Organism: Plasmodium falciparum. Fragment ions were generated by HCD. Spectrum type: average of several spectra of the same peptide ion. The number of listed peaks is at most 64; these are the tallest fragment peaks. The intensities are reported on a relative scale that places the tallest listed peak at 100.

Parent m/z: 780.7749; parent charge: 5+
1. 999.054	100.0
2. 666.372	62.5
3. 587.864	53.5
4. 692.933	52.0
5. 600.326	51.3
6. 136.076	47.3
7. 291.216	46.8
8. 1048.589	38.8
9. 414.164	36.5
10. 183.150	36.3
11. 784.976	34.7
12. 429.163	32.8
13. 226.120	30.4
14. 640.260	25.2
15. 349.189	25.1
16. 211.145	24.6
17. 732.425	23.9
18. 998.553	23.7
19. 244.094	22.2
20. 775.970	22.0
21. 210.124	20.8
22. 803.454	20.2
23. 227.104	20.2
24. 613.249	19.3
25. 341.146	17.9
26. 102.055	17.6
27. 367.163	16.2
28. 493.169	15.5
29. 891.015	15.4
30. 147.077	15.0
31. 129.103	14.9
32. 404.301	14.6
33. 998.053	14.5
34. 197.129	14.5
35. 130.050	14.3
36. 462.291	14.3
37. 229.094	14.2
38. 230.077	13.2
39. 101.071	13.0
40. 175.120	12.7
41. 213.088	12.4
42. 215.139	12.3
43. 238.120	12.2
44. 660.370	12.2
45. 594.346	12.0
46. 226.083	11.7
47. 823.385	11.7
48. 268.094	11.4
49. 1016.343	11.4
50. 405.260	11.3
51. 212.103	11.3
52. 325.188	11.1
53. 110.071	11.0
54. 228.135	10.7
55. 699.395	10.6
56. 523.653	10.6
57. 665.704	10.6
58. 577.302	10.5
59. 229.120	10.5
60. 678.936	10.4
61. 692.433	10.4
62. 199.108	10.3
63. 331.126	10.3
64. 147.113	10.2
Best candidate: [iTRAQ4plex]-K[iTRAQ4plex]SPSDVK[iTRAQ4plex]PLPSPDTDVPLSS[Phospho]VEIENPETS[Phospho]DQ, 25%; alternatively [iTRAQ4plex]-K[iTRAQ4plex]SPSDVK[iTRAQ4plex]PLPSPDTDVPLS[Phospho]SVEIENPETS[Phospho]DQ, 25%; alternatively [iTRAQ4plex]-K[iTRAQ4plex]SPSDVK[iTRAQ4plex]PLPSPDTDVPLSSVEIENPET[Phospho]S[Phospho]DQ, 15%; alternatively [iTRAQ4plex]-K[iTRAQ4plex]SPSDVK[iTRAQ4plex]PLPSPDTDVPLSS[Phospho]VEIENPET[Phospho]SDQ, 10%
Annotated peaks (first sequence): imm(Q) = 101.071; imm(E) = 102.055; y1-NH3 = 130.050; y1 = 147.077; y2-H2O = 244.094; y3-H3PO4 = 331.126; internal ENP = 341.146; internal PDTD = 429.163; b9^3 = 462.291; b11^3 = 523.653; b7^2 = 587.864; b13^3 = 594.346; internal PSPDTD = 613.249; b15^3 = 666.372; b9^2 = 692.933; b16^3 = 699.395; b11-H2O^2 = 775.970; b11^2 = 784.976; b5 = 803.454; b13^2 = 891.015; b15^2 = 999.054; b16^2 = 1048.589